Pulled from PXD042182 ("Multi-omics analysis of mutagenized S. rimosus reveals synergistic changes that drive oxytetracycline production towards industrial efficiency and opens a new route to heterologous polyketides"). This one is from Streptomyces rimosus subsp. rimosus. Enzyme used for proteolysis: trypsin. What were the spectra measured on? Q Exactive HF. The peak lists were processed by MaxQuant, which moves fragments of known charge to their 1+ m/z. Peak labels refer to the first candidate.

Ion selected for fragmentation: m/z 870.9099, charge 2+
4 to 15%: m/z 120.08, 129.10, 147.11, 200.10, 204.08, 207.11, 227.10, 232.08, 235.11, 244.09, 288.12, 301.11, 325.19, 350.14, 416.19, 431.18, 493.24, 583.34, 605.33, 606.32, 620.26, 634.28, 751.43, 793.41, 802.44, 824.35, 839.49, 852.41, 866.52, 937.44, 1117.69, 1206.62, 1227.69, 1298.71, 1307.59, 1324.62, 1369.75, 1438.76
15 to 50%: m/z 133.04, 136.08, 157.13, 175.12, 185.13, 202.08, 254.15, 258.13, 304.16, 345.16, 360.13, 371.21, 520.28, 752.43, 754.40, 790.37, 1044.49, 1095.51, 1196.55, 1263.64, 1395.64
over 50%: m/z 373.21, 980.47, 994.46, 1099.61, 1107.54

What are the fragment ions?
175.12 = y1 +R; 304.16 = y2 +E; 620.26 = y5 +SND; 790.37 = y7 +GL; 937.44 = y8 +F; 994.46 = y9 +G; 1107.54 = y10 +I; 1206.62 = y11 +V; 1263.64 = y12 +G; 235.11 = b2 +YA; 350.14 = b3 +D; 634.28 = b6 +QGV; 207.11 = a2; 301.11 = internal-DQG; 120.08 = F immonium; 136.08 = Y immonium

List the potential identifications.
YADQGVIGFGLSNDER - almost certain, 99%

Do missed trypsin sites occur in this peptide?
No.

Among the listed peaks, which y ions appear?
y1, y2, y5, y7, y8, y9, y10, y11 and y12.